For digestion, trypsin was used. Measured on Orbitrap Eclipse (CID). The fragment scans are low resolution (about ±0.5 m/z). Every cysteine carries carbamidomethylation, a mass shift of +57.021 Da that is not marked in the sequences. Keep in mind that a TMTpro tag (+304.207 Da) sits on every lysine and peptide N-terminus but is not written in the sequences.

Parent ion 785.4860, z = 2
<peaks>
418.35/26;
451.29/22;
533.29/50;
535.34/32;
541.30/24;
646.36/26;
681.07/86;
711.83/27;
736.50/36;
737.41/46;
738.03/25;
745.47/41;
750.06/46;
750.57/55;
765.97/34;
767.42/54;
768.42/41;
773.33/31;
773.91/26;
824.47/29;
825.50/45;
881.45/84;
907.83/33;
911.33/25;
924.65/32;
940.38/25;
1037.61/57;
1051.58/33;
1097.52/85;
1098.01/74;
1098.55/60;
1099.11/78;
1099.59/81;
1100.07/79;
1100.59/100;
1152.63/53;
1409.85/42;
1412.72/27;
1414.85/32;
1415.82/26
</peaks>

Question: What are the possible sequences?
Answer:
* LDIVGVVVQAPR (99%)

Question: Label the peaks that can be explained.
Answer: b8 1099.59, y10 1037.61, y11 1152.63, b2 533.29, y8 825.50, y7 768.42, b4 745.47, y9 924.65, b1 418.35, b3 646.36